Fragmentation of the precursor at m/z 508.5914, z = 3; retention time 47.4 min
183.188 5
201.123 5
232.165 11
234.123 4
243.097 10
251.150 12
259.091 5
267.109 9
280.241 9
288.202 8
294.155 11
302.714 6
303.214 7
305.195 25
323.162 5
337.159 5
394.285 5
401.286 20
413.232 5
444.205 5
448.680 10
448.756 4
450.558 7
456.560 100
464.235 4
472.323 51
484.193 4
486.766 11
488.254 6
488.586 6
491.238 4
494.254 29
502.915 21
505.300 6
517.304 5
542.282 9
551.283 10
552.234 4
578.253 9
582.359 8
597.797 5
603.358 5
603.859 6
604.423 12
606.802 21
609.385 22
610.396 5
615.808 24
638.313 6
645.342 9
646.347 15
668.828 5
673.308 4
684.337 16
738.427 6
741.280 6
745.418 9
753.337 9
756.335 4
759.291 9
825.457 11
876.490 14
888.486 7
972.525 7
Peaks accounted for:
  288.202 y2
  401.286 y3
  472.323 y4
  609.385 y5
  305.195 y5²⁺
  738.427 y6
  825.457 y7
  413.232 y7²⁺
  972.525 y8
  486.766 y8²⁺
  551.283 y9²⁺
  615.808 y10²⁺
  684.337 y11²⁺
  456.560 y11³⁺
  294.155 b2
  542.282 y9-H2O²⁺
  606.802 y10-H2O²⁺
  502.915 precursor-NH3³⁺
Match: [+43.0058]-IHEEFSEHALLR 0.99
Modified residues: carbamylation on the N-terminus | Calculated mass: 1522.7528 Da | Error: -0.3 ppm | Neutral mass: 1522.752 Da | Stretches of unproven order: L11-R12

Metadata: This sample is of Homo sapiens origin. Sample conditions: strain: BT-474; material: cultured breast cancer cells; extract: full proteome, hydrophilic strong anion exchange fractionation; fraction: 19. Digest: trypsin. Precursors were fragmented using HCD.